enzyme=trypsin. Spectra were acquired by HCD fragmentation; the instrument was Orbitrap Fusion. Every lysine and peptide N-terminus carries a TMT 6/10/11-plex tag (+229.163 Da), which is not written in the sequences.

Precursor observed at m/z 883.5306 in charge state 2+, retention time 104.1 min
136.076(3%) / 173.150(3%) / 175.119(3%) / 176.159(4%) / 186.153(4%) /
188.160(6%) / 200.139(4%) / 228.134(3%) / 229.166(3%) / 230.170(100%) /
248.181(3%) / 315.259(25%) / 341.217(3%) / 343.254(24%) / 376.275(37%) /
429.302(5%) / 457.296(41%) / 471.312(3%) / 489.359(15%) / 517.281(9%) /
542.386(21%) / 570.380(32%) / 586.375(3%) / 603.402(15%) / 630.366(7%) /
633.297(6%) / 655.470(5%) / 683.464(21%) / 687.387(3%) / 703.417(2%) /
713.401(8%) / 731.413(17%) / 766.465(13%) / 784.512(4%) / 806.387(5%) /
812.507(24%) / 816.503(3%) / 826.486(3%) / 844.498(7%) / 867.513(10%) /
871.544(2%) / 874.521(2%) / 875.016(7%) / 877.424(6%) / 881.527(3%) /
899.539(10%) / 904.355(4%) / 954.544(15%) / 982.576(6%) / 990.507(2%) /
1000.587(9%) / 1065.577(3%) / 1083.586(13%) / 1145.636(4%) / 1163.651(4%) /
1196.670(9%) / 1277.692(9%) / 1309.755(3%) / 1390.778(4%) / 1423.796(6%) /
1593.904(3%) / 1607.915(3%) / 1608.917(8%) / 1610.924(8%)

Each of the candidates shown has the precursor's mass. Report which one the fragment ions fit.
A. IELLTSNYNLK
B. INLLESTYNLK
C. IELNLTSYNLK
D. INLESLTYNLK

The answer is B. Matches among the b and y ions: 10 for A, 20 for B, 12 for C and 16 for D.

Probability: 99%
Peak annotations:
- imm. Y, 136.08
- int. NL-CO, 200.14
- int. NL, 228.13
- tag ion, 230.17
- a1, 315.26
- int. NLL, 341.22
- b1, 343.25
- y1, 376.28
- a2, 429.30
- b2, 457.30
- y2, 489.36
- a3, 542.39
- b3, 570.38
- y3-NH3, 586.38
- y3, 603.40
- a4, 655.47
- b4, 683.46
- y4, 766.47
- a5, 784.51
- b5, 812.51
- y5, 867.51
- a6, 871.54
- parent-H2O^2+, 874.52
- parent-NH3^2+, 875.02
- b6-H2O, 881.53
- b6, 899.54
- y6, 954.54
- b7-H2O, 982.58
- b7, 1000.59
- y7-H2O, 1065.58
- y7, 1083.59
- b8-H2O, 1145.64
- b8, 1163.65
- y8, 1196.67
- b9, 1277.69
- y9, 1309.76
- b10, 1390.78
- y10, 1423.80